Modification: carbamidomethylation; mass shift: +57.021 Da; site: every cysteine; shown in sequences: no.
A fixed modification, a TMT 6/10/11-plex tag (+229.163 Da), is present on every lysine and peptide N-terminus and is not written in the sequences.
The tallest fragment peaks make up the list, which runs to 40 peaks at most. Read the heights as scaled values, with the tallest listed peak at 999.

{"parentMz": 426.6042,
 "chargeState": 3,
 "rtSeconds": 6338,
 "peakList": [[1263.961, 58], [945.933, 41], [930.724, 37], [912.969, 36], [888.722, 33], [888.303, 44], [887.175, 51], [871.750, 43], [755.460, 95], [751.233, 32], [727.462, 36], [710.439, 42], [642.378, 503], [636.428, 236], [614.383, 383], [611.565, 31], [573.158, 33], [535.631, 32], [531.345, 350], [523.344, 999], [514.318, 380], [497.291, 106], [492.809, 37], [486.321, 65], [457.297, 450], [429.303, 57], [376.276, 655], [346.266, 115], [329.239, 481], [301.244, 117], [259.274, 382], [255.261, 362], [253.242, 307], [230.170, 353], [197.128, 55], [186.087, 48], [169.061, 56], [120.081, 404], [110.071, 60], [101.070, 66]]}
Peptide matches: {"VQGQLFK": "very strong"}
PTMs: only the fixed ones | Chemical formula: C54[13C]8H102N12[15N]2O14 | Explained intensity: 71% | Cleavages seen: 6 of 6 | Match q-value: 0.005 | Stretches of unproven order: none
Fragment assignments:
* 376.28 = y1+
* 523.34 = y2+
* 636.43 = y3+
* 329.24 = b1+
* 457.30 = b2+
* 514.32 = b3+
* 642.38 = b4+
* 755.46 = b5+
* 497.29 = b3-NH3+
* 301.24 = a1+
* 429.30 = a2+
* 486.32 = a3+
* 614.38 = a4+
* 727.46 = a5+
* 186.09 = internal QG
* 101.07 = imm Q
* 120.08 = imm F
* 230.17 = intact tag

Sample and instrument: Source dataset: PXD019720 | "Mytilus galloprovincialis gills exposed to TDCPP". Sample species: Mytilus galloprovincialis. The sample: run type: fraction series; material: gills; mixed conditions: control, solvent control (acetone) and TDCPP 10 µg/L at 7 and 28 days; extract: high pH reversed-phase peptide fraction; fraction: fraction 7. Proteolysis was carried out with trypsin. Measured on LTQ Orbitrap Elite.